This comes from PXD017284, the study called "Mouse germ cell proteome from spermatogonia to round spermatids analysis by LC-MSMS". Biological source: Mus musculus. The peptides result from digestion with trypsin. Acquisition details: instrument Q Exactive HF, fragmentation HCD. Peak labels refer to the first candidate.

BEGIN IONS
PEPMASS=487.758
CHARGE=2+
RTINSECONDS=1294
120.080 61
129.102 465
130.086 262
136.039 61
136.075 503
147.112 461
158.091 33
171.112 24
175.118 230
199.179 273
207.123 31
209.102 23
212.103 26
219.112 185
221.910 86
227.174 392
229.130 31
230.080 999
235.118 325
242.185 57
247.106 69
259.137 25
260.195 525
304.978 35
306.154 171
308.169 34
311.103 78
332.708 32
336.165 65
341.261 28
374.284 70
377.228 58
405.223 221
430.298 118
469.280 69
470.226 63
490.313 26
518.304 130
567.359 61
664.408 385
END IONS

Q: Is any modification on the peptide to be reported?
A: The answer is yes: oxidation on M2.

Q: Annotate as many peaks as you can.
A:
m/z 147.11: y1 +K
m/z 260.20: y2 +L
m/z 430.30: y4 +AV
m/z 567.36: y5 +H
m/z 664.41: y6 +P
m/z 332.71: y6²⁺
m/z 311.10: b2 +YM[+15.9949]
m/z 129.10: y1-H2O
m/z 130.09: y1-NH3
m/z 242.19: y2-H2O
m/z 247.11: b2-CH4SO
m/z 306.15: int(PHA)
m/z 308.17: int(HAV)
m/z 405.22: int(PHAV)
m/z 518.30: int(PHAVL)
m/z 136.08: Y immonium

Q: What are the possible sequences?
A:
1. YM[+15.9949]PHAVLK [99%]

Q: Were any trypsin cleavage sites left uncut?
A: Missed sites: 0.

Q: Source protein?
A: Pre-mRNA-processing-splicing factor 8 (Prpf8, Q99PV0), residues 94 to 101.

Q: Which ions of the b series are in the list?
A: b2.